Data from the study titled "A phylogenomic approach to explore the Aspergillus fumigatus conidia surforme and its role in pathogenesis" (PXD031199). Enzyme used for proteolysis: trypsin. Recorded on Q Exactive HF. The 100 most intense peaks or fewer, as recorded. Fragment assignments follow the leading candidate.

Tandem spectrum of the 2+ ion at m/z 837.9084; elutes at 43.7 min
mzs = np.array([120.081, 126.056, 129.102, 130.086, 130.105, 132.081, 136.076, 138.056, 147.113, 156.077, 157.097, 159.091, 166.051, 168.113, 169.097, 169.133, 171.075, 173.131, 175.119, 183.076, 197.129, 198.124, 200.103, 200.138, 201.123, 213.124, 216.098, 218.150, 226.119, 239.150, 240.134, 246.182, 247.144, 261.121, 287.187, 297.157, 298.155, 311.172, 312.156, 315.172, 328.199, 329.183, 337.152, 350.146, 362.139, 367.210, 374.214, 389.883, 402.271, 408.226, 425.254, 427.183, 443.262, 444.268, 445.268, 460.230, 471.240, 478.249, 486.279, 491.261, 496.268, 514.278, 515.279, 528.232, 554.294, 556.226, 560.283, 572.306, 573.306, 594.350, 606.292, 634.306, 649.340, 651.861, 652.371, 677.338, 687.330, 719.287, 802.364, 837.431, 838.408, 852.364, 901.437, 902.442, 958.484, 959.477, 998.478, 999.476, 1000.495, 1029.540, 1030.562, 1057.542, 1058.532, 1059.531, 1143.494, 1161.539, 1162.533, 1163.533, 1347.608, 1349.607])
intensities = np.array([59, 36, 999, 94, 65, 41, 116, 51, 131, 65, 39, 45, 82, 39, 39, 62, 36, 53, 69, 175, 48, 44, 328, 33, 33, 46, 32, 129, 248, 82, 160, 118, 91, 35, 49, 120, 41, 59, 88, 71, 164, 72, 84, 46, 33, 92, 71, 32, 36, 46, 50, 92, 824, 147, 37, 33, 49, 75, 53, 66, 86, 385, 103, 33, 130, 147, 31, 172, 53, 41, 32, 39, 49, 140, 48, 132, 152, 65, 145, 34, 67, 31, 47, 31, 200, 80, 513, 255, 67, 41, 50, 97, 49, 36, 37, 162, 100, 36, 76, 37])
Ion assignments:
  147.113 y1
  218.150 y2
  443.262 y4
  572.306 y5
  687.330 y6
  802.364 y7
  901.437 y8
  998.478 y9
  1161.539 y10
  1347.608 y11
  200.103 b2
  328.199 b3
  514.278 b4
  677.338 b5
  129.102 y1-18
  130.086 y1-17
  200.138 y2-18
  201.123 y2-17
  329.183 y3-17
  425.254 y4-18
  554.294 y5-18
  183.076 b2-17
  311.172 b3-17
  496.268 b4-18
  486.279 a4
  169.133 internal PV-28
  197.129 internal PV
  198.124 internal PQ-28
  226.119 internal PQ
  297.157 internal PQA
  312.156 internal PVD
  427.183 internal PVDD
  478.249 internal KWY
  556.226 internal PVDDE
  136.076 Y immonium
  159.091 W immonium
  130.105 y1-18 iso1
  444.268 y4 iso1
  445.268 y4 iso2
  515.279 b4 iso1
  573.306 y5 iso1
  902.442 y8 iso1
  999.476 y9 iso1
  1162.533 y10 iso1
  1163.533 y10 iso2
Peptide call: AQKWYPVDDEPQAK 0.99
Elemental formula: C76H111N19O24; Matched intensity: 69%; Bonds covered: 11 of 13; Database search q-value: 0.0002; From protein: 60S ribosomal protein L6-B (ALT_8142, A0AAN4TDR9); Order taken from the database: A1-Q2, P11-Q12